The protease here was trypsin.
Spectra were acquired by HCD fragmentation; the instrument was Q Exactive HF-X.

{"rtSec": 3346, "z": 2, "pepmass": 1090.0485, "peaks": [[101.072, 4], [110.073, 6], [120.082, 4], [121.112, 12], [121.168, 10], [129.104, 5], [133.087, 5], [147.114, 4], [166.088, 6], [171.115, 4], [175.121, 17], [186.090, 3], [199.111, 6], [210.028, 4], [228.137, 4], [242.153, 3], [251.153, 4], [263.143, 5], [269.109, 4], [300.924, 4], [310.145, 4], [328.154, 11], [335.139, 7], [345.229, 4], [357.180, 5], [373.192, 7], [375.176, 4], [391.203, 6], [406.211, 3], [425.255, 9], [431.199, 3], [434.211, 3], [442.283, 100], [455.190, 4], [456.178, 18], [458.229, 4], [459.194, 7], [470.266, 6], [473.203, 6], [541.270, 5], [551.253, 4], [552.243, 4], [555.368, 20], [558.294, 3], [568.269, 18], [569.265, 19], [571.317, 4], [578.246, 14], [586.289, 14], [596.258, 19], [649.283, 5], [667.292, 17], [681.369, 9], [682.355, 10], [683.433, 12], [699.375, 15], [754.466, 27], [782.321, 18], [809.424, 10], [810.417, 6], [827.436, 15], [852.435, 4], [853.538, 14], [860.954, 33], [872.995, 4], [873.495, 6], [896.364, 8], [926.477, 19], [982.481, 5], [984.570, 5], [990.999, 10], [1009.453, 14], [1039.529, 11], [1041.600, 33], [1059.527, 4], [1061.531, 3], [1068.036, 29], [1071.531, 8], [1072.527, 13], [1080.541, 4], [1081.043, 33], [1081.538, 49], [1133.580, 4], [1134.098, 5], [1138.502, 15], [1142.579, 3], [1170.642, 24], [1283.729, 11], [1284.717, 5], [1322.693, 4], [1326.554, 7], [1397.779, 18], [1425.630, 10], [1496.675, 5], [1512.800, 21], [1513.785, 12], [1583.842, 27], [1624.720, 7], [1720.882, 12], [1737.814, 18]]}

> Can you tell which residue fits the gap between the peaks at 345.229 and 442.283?
The interval measures 97.054 and matches proline (P), residue mass 97.053.

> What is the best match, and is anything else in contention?
* TPEMHADNLEGMVAQIPGIR (99%)

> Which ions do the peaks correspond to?
m/z 101.072: imm Q
m/z 110.073: imm H
m/z 171.115: a2
m/z 175.121: y1
m/z 199.111: b2
m/z 228.137: internal-NL
m/z 242.153: internal-QI
m/z 269.109: internal-MH
m/z 310.145: b3-18
m/z 328.154: b3
m/z 345.229: y3
m/z 357.180: internal-NLE
m/z 425.255: y4-17
m/z 431.199: a4
m/z 442.283: y4
m/z 459.194: b4
m/z 555.368: y5
m/z 578.246: b5-18
m/z 596.258: b5
m/z 649.283: b6-18
m/z 667.292: b6
m/z 683.433: y6
m/z 754.466: y7
m/z 782.321: b7
m/z 852.435: y16-17(2+)
m/z 853.538: y8
m/z 860.954: y16(2+)
m/z 896.364: b8
m/z 926.477: y17(2+)
m/z 982.481: y18-17(2+)
m/z 984.570: y9
m/z 990.999: y18(2+)
m/z 1009.453: b9
m/z 1039.529: y19(2+)
m/z 1041.600: y10
m/z 1081.043: p-18(2+)
m/z 1081.538: p-17(2+)
m/z 1138.502: b10
m/z 1170.642: y11
m/z 1283.729: y12
m/z 1326.554: b12
m/z 1397.779: y13
m/z 1425.630: b13
m/z 1496.675: b14
m/z 1512.800: y14
m/z 1583.842: y15
m/z 1624.720: b15
m/z 1720.882: y16
m/z 1737.814: b16

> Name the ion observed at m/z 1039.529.
The peak at m/z 1039.529 comes from y19(2+), that is, the last 19 residues (PEMHADNLEGMVAQIPGIR), charge 2+.

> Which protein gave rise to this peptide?
Alpha-ketoacid dehydrogenase subunit beta (KII88_07215, A0AB35G0L2, Leuconostoc gelidum), residues 125 to 144.

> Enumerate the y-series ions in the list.
y1, y3, y4, y5, y6, y7, y8, y9, y10, y11, y12, y13, y14, y15, y16, y17, y18 and y19.

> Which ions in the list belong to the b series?
b2, b3, b4, b5, b6, b7, b8, b9, b10, b12, b13, b14, b15 and b16.